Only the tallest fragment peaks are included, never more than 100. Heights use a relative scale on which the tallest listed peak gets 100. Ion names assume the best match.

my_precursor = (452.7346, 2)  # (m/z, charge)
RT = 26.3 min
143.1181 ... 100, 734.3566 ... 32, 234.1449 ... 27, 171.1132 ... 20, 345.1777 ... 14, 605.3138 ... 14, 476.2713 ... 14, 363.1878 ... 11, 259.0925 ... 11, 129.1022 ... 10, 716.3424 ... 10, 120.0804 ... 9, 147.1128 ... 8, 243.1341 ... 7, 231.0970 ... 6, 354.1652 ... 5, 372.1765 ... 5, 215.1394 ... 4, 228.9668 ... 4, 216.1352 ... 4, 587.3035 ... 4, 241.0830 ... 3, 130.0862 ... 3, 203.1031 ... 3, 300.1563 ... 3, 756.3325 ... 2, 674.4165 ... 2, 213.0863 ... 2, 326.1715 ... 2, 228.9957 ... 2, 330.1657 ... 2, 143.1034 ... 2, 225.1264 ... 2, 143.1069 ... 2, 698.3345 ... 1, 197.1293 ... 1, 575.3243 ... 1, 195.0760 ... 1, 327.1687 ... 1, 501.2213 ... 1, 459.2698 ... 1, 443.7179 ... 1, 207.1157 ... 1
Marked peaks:
143.1181,a2
734.3566,y6
234.1449,y2
171.1132,b2
345.1777,y3-H2O
605.3138,y5
476.2713,y4
363.1878,y3
259.0925,internal EE
129.1022,y1-H2O
716.3424,y6-H2O
147.1128,y1
243.1341,internal LE
231.0970,internal EE-CO
354.1652,internal LEE-H2O
372.1765,internal LEE
215.1394,internal LE-CO
216.1352,y2-H2O
587.3035,y5-H2O
241.0830,internal EE-H2O
130.0862,y1-NH3
300.1563,b3
330.1657,internal IES
501.2213,internal EEIE
Possible peptides:
* GLEEIESK (prob. 99%)
Calculated monoisotopic mass: 903.4549 Da
Precursor mass error: -0.3 ppm
Bonds covered: 6 of 7
Neutral mass: 903.455 Da
Order taken from the database: G1-L2

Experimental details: Experimental condition: organism: Metallosphaera javensis; material: whole cells; treatment: none (host monoculture). The digesting enzyme was trypsin. Mass spectrometer Orbitrap Exploris 480, fragmentation HCD.